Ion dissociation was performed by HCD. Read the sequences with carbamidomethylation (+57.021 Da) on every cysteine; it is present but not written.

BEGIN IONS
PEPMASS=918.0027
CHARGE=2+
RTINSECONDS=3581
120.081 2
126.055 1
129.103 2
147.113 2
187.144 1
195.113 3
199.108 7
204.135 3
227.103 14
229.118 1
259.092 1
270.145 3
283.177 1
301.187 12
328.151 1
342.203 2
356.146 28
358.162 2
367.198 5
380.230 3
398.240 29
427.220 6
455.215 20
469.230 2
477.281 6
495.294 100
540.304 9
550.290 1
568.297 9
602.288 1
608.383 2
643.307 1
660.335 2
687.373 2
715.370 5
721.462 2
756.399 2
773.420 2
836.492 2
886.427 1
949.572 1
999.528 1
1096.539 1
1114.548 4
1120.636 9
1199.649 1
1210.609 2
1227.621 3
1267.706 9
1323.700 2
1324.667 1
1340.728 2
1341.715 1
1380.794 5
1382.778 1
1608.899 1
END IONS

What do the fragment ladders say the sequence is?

Precursor record: m/z 918.0027 | charge 2+ | neutral mass 1833.991 Da.

Take water plus a proton (19.018) as the start and read the y series from the C-terminus:
y1 147.113: +128.095 = K
y2 204.135: +57.022 = G
y3 301.187: +97.052 = P
y4 398.240: +97.053 = P
y5 495.294: +97.054 = P
y6 608.383: +113.089 = L/I
y7 721.462: +113.079 = L/I
y8 836.492: +115.030 = D
y9 949.572: +113.080 = L/I
y11 1120.636: +171.064 = possibly G + N
y12 1267.706: +147.070 = F
y13 1380.794: +113.088 = L/I
y15 1608.899: +228.105 = possibly D + L/I, or E + V, or M + P, or N + N
Mass difference, last y ion to MH+: 226.10 = possibly E + P

Starting from a proton (1.007), the b series reads from the N-terminus:
b2 227.103: +226.096 = possibly E + P
b3 356.146: +129.043 = E
b4 455.215: +99.069 = V
b5 568.297: +113.082 = L/I
b6 715.370: +147.073 = F
b8 886.427: +171.057 = possibly G + N
b9 999.528: +113.101 = L/I
b10 1114.548: +115.020 = D
b11 1227.621: +113.073 = L/I

The steps fix [226.096 Da]EVLF[171.057 Da]LDLLPPPGK, where a mass stands for residues that they leave open. Leu and Ile weigh the same, so both are written L.

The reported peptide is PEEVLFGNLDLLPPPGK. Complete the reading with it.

Gap 226.096 -> PE (226.095)
Gap 171.057 -> GN (171.064)
Total: 1833.988 Da calculated, 1833.991 Da from the precursor.

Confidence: firm, 99%
Fragment matches:
495.294,y5
398.240,y4
356.146,b3
455.215,b4
227.103,b2
301.187,y3
1120.636,y11
1267.706,y12
540.304,a5
568.297,b5
199.108,a2
427.220,a4
715.370,b6
1380.794,y13
1114.548,b10
1227.621,b11
195.113,int PP
380.230,y4-H2O
204.135,y2
1340.728,b12
120.081,immonium F
358.162,int EEV
608.383,y6
687.373,a6
129.103,y1-H2O
836.492,y8
721.462,y7
342.203,int EVL
147.113,y1
1323.700,b12-NH3
1210.609,b11-NH3
886.427,b8
229.118,int EV
1608.899,y15
949.572,y9
999.528,b9
283.177,y3-H2O
1096.539,b10-H2O
259.092,int EE
550.290,b5-H2O
328.151,a3